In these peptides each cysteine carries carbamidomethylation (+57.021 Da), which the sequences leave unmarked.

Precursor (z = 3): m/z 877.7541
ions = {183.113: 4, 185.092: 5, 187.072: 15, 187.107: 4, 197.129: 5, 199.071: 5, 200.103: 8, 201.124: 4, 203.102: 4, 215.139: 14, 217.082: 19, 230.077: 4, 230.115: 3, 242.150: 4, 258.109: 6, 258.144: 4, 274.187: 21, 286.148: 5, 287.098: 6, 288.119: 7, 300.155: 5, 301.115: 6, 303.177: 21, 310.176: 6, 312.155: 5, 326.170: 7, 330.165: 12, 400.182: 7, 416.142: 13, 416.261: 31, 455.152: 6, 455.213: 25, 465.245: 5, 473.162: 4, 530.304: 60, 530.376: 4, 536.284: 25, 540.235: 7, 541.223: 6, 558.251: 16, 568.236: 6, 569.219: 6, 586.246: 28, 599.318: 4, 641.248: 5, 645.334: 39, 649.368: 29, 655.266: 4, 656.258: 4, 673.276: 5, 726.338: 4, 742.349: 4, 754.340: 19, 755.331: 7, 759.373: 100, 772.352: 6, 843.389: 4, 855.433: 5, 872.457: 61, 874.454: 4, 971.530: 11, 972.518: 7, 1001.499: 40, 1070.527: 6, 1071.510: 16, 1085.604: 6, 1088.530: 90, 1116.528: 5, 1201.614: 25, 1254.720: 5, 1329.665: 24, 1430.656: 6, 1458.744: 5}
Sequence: N[+0.9840]ANDGISVAQTTEGALSEINN[+0.9840]NLQR (fairly confident, 90%)
Molecular formula: C106H175N33O45 | Error: -0.6 ppm | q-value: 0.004 | From protein: Flagellin (fliC, P04949) | Location: 67-91 | Observed mass: 2630.240 Da | Order not fixed by the main ion series: N1-A2, Q10-E13, G14-A15, Q24-R25
Peak labels:
183.113	internal IS-H2O
185.092	internal TT-H2O
187.072	b2
187.107	internal SV
199.071	internal SE-H2O
200.103	internal AQ
201.124	internal IS
203.102	internal TT
217.082	internal SE
230.077	internal ND
230.115	internal QT
242.150	internal LQ
258.109	internal EGA
258.144	internal GIS
286.148	y2-NH3
287.098	internal NDG
288.119	internal TEG
301.115	b3
303.177	y2
312.155	internal LSE-H2O
330.165	internal LSE
400.182	internal NDGI
416.142	b4
416.261	y3
455.152	b5-H2O
473.162	b5
530.304	y4
558.251	a6
568.236	b6-H2O
569.219	b6-NH3
586.246	b6
645.334	y5
655.266	b7-H2O
656.258	b7-NH3
673.276	b7
742.349	y6-NH3
754.340	b8-H2O
759.373	y6
772.352	b8
843.389	b9
855.433	y7-NH3
872.457	y7
1001.499	y8
1070.527	y9-H2O
1071.510	y9-NH3
1088.530	y9
1201.614	y10
1329.665	y12
1430.656	b15

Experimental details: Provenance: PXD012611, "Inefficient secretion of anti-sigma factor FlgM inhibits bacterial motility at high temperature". The sample originates from Escherichia coli. SLS lysis with heat and sonication, reduction, alkylation, trypsin digestion, C18 cleanup; pooled peptides split into 6 high-pH fractions for library; nanoLC C18 on Q Exactive Plus, DDA top10 for library, DIA 19 windows for samples. Recorded for this sample: run type: fraction series; material: cells; pool: peptides of all growth temperatures (37°C and 42°C); extract: high pH reversed-phase peptide fraction. Protein cleavage by trypsin.